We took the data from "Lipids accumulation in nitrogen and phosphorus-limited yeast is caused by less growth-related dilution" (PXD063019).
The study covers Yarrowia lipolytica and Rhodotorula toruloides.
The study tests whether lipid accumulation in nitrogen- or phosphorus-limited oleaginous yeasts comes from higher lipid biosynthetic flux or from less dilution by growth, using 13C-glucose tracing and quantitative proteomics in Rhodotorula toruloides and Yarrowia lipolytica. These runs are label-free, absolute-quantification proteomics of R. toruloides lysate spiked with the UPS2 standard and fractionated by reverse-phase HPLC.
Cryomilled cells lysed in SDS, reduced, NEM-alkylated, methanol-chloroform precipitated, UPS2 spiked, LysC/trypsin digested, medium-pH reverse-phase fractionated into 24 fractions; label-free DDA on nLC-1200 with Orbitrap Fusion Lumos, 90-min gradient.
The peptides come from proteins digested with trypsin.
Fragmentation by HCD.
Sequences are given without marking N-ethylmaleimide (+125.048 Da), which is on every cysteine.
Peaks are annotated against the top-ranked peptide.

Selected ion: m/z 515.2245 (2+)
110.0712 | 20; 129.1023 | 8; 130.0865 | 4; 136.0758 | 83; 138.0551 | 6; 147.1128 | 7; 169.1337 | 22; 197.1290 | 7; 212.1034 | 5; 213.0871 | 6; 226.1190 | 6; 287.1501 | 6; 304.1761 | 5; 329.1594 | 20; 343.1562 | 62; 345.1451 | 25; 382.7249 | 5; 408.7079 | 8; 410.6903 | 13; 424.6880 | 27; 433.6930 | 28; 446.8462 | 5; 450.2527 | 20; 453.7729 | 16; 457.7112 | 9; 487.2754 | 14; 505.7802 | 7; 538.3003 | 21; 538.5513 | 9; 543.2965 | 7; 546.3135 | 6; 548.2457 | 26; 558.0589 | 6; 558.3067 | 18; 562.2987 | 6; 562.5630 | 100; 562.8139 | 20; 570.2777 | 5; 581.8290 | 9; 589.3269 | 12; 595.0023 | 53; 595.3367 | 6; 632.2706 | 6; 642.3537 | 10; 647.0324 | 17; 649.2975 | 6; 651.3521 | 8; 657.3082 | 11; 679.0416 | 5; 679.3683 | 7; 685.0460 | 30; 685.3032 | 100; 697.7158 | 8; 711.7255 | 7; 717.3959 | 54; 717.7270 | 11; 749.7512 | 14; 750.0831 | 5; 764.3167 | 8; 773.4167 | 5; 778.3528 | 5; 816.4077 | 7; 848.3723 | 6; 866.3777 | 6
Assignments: 345.15 -> y2+; 457.71 -> y6++; 548.25 -> b4+; 685.30 -> b5+; 343.16 -> b5++; 848.37 -> b6+; 424.69 -> b6++; 657.31 -> a5+; 570.28 -> internal RFEH; 110.07 -> Imm-H; 136.08 -> Imm-Y
Sequence: DRFEHYY
Confidence in the match: 0.65
Precursor neutral mass: 1028.434 Da